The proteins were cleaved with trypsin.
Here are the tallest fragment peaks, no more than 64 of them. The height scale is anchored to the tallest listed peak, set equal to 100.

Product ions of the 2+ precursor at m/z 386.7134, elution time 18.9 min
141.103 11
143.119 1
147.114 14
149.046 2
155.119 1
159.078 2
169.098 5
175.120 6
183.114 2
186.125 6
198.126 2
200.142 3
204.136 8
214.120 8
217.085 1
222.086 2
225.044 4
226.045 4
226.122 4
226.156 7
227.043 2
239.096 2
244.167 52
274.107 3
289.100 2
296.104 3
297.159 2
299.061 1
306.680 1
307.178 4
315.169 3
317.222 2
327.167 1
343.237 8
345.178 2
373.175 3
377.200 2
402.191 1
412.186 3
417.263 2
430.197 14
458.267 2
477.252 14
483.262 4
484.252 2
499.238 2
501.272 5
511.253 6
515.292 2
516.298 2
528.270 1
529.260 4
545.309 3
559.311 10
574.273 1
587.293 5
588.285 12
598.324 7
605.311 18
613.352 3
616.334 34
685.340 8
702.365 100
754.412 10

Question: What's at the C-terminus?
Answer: That is lysine (K).

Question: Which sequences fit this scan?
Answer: GKEDVPK (near certain)

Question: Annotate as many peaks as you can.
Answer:
- 147.11: y1
- 169.10: b2-NH3
- 186.13: b2
- 226.16: y2-H2O
- 244.17: y2
- 297.16: b3-H2O
- 315.17: b3
- 343.24: y3
- 373.18: int(KED)
- 412.19: b4-H2O
- 430.20: b4
- 458.27: y4
- 511.25: b5-H2O
Probable co-eluting peptide: APQC(cam)LGK (2+), giving y2 204.14, y3 317.22, y4 477.25, y5 605.31, y6 702.37